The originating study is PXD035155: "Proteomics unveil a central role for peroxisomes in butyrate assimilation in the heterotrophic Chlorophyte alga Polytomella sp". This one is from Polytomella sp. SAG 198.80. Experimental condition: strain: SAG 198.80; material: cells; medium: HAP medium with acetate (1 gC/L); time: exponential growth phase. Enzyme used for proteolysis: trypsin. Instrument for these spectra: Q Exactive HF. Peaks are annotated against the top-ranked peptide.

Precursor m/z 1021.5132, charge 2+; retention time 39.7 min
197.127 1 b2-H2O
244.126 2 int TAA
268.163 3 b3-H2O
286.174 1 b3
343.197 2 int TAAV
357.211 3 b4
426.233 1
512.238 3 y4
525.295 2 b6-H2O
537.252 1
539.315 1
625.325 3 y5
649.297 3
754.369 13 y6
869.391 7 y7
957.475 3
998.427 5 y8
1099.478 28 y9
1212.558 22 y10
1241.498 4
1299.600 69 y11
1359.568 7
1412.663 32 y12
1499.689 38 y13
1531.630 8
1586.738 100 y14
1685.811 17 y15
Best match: LTAAVSSLSLTEDEIYSSR [almost certain, 99%]
PTMs: none
Formula: C87H144N22O34
Precursor error: -4.7 ppm
Share of listed intensity explained: 92%
Bonds covered: 13 of 18
Residues the ladder does not order: L1-A3, Y16-R19